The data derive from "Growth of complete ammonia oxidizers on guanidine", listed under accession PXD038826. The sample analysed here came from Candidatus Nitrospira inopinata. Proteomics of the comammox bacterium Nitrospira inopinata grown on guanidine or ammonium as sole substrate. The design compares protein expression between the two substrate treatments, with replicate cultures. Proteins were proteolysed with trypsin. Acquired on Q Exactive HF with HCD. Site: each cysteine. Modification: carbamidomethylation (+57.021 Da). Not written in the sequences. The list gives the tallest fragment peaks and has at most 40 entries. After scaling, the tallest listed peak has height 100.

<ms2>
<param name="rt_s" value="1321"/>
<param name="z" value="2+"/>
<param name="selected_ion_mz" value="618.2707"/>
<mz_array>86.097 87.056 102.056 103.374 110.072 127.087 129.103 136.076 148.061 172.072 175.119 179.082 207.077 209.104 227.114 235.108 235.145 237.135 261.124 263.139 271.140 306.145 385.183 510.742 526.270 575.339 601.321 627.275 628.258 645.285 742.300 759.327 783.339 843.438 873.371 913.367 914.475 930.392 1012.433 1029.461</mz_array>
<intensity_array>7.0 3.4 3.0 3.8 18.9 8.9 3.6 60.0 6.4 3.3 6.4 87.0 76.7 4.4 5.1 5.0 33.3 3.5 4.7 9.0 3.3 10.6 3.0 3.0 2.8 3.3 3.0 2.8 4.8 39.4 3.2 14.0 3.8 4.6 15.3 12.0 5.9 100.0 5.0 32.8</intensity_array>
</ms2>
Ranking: {"(carb)-YVGNNPRDEE": "90%"}
Formula: C50H74N16O21
Theoretical neutral mass: 1234.5214 Da
Bond coverage: 6 of 9
Organism: Candidatus Nitrospira
Order taken from the database: P6-E9
Assignments: imm(N) at 87.056, imm(E) at 102.056, imm(Y) at 136.076, y1 at 148.061, internal GN at 172.072, a1 at 179.082, b1 at 207.077, internal VGN at 271.140, b2 at 306.145, internal VGNN at 385.183, y5-18 at 627.275, y5-17 at 628.258, y5 at 645.285, y6-17 at 742.300, y6 at 759.327, y7 at 873.371, y8-17 at 913.367, y8 at 930.392, y9-17 at 1012.433, y9 at 1029.461